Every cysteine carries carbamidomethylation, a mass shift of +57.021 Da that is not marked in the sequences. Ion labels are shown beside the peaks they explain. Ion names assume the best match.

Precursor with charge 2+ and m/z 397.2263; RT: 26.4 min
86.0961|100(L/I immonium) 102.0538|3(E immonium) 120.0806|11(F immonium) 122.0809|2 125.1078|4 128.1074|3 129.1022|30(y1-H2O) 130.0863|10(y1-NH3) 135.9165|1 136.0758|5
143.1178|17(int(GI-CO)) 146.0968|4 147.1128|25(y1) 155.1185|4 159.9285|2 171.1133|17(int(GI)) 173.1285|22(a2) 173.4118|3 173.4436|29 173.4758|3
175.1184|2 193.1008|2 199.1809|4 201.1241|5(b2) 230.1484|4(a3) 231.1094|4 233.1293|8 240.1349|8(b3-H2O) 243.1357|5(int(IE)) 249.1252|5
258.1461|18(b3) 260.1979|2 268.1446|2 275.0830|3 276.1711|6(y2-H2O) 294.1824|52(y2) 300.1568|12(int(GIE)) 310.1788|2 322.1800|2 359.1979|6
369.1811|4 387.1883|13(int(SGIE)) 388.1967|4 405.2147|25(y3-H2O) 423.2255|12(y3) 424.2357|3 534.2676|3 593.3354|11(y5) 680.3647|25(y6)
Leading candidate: LSGIEFK (secure, 98%)
Share of listed intensity explained: 79% | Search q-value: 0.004 | Species: Fusobacterium nucleatum | Precursor neutral mass: 792.438 Da | Residues the ladder does not order: none

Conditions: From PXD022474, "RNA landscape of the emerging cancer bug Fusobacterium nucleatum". The biological material was derived from Fusobacterium nucleatum subsp. nucleatum ATCC 23726. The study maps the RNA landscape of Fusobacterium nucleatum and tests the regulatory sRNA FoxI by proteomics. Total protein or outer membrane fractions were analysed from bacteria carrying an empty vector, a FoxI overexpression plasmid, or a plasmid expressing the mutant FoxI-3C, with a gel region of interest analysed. Experimental condition: strain: ATCC 23726. Enzyme used for proteolysis: trypsin. Fragment spectra were generated by HCD and measured on Orbitrap Fusion.